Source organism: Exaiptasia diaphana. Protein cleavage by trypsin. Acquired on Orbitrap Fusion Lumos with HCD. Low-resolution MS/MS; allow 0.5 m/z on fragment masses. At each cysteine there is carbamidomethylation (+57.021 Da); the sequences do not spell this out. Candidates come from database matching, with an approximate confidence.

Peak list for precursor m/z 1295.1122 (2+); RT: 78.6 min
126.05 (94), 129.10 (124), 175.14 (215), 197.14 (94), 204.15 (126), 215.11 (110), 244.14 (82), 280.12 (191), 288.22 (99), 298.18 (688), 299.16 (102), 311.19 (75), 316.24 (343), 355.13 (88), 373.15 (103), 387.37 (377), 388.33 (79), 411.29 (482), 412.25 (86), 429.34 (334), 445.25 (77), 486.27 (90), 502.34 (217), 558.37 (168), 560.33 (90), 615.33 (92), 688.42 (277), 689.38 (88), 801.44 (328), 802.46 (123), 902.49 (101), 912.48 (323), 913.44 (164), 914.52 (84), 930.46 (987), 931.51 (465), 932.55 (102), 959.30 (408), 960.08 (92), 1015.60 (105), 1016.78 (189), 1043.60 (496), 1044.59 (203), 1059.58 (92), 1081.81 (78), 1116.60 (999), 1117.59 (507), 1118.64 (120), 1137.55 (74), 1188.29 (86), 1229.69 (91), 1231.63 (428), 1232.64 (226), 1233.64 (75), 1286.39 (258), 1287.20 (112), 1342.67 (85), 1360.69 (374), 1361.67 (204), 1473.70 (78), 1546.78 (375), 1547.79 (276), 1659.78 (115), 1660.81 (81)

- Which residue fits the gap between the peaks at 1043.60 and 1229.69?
  The peaks are 186.09 apart, matching tryptophan (W) with residue mass 186.08.

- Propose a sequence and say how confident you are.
  (ac)-ATTLEDKEIWEDGEELGEDVLR
Conf.: 0.99
Lower-ranked matches: none

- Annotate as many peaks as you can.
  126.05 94 none
129.10 124 none
175.14 215 y1
197.14 94 b2-H2O
204.15 126 none
215.11 110 b2
244.14 82 none
280.12 191 none
288.22 99 y2 or a3
298.18 688 b3-H2O
299.16 102 none
311.19 75 none
316.24 343 b3
355.13 88 none
373.15 103 none
387.37 377 y3
388.33 79 y3 13C
411.29 482 b4-H2O
412.25 86 b4-H2O 13C
429.34 334 b4
445.25 77 none
486.27 90 none
502.34 217 y4
558.37 168 b5
560.33 90 none
615.33 92 none
688.42 277 y6
689.38 88 y6 13C
801.44 328 b7 or y7
802.46 123 none
902.49 101 a8
912.48 323 b8-H2O
913.44 164 none
914.52 84 none
930.46 987 b8 or y8
931.51 465 none
932.55 102 none
959.30 408 y16 2+
960.08 92 none
1015.60 105 a9
1016.78 189 y17 2+
1043.60 496 b9
1044.59 203 b9 13C
1059.58 92 y9
1081.81 78 none
1116.60 999 y10
1117.59 507 y10 13C
1118.64 120 none
1137.55 74 y19 2+
1188.29 86 y20 2+
1229.69 91 b10
1231.63 428 y11
1232.64 226 y11 13C
1233.64 75 none
1286.39 258 prec-H2O 2+
1287.20 112 none
1342.67 85 y12-H2O
1360.69 374 y12
1361.67 204 y12 13C
1473.70 78 b12
1546.78 375 y13
1547.79 276 y13 13C
1659.78 115 b14 or y14
1660.81 81 none

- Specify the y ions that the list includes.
  y1, y3, y4, y6, y9, y10, y11, y12, y13, y16, y17, y19 and y20.